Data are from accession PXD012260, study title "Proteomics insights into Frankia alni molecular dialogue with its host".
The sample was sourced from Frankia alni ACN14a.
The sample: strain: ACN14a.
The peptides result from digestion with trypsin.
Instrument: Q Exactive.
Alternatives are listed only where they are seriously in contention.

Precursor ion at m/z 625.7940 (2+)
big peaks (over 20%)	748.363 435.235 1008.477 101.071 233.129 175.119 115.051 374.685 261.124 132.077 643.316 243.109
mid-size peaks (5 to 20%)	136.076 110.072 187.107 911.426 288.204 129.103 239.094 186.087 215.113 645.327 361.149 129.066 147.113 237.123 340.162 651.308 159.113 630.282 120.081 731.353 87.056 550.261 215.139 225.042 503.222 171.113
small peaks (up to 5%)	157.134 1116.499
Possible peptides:
1) GGQPYPTDPYR 99%
Elemental formula: C56H79N15O18; Species: Frankia alni; Stretches of unproven order: P9-Y10
Ion assignments:
m/z 87.056: a2+
m/z 101.071: imm Q
m/z 115.051: b2+
m/z 136.076: imm Y
m/z 175.119: y1+
m/z 186.087: int GQ
m/z 215.113: a3+
m/z 233.129: int PY-CO
m/z 243.109: b3+
m/z 261.124: int PY
m/z 340.162: b4+
m/z 374.685: y6++
m/z 435.235: y3+
m/z 503.222: b5+
m/z 550.261: y4+
m/z 651.308: y5+
m/z 748.363: y6+
m/z 911.426: y7+
m/z 1008.477: y8+